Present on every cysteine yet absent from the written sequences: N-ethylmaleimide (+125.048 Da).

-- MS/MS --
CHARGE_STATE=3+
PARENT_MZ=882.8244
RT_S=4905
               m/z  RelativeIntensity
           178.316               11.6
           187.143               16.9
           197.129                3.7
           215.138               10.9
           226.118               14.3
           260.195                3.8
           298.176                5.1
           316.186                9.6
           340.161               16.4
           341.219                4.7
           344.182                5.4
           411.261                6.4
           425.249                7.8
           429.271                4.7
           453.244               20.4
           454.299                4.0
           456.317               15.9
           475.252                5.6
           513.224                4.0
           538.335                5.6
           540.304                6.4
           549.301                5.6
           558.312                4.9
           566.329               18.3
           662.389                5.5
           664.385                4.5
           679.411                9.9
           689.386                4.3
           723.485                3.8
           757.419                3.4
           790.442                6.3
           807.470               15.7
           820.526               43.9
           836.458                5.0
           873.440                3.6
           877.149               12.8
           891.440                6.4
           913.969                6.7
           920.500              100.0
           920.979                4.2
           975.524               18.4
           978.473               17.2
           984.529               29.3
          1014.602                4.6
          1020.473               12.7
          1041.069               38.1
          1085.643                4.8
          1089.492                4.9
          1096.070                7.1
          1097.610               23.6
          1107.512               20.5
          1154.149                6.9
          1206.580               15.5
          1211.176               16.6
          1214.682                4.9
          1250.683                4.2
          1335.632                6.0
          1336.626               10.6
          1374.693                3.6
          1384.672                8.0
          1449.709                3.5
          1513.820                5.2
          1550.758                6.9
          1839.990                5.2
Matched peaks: {"260.195": "y(2)", "456.317": "y(4)", "820.526": "y(8)", "1014.602": "y(10)", "1085.643": "y(11)", "1214.682": "y(12)", "664.385": "y(13)^2+", "1513.820": "y(15)", "757.419": "y(15)^2+", "836.458": "y(17)^2+", "1839.990": "y(19)", "920.500": "y(19)^2+", "984.529": "y(20)^2+", "1041.069": "y(21)^2+", "1097.610": "y(22)^2+", "1154.149": "y(23)^2+", "1211.176": "y(24)^2+", "226.118": "b(2)", "340.161": "b(3)", "453.244": "b(4)", "566.329": "b(5)", "679.411": "b(6)", "807.470": "b(7)", "913.969": "b(18)^2+", "1096.070": "b(22)^2+", "1250.683": "b(25)^2+", "975.524": "y(20)-H2O^2+", "549.301": "b(5)-NH3", "662.389": "b(6)-NH3", "790.442": "b(7)-NH3", "425.249": "a(4)", "538.335": "a(5)", "877.149": "prec-NH3^3+", "197.129": "internal PV", "341.219": "internal NLL", "454.299": "internal NLLL"}
First choice: PQNLLLQPASAADLEAGHPPGIPVLK
Certainty: confident
Modifications: none; Formula: C120H196N32O35; Error: -1.0 ppm; Bond coverage: 16 of 25; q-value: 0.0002; Observed mass: 2645.451 Da

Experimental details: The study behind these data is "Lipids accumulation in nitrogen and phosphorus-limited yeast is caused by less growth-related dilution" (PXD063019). The study covers Yarrowia lipolytica and Rhodotorula toruloides. Experimental condition: strain: IFO0880; material: cells; method: label-free data-dependent acquisition, Orbitrap Fusion Lumos. The peptides result from digestion with trypsin. How were the ions fragmented? By HCD.